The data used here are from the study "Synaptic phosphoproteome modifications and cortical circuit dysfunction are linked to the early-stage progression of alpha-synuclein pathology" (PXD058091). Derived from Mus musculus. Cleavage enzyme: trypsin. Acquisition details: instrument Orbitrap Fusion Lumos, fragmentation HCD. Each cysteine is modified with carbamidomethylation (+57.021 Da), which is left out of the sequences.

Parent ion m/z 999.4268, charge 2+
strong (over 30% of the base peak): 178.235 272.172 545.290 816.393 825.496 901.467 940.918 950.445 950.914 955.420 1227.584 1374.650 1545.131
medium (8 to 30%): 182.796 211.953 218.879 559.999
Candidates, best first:
- AQS[+79.9663]PCFGDDDPAKKEPR | 0.90
Theoretical neutral mass: 1996.8350 Da | Precursor mass error: +2.0 ppm | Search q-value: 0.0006 | Protein match: Secernin-1 (Scrn1, Q9CZC8) | Location: 320-336 | Species: Mus musculus | Stretches of unproven order: A1-S3, P4-C5, G7-D10, P11-E15, P16-R17
Assigned peaks:
825.496: y7
272.172: y2
950.445: p-H3PO4(2+)
816.393: y14(2+)
1374.650: y12
1227.584: y11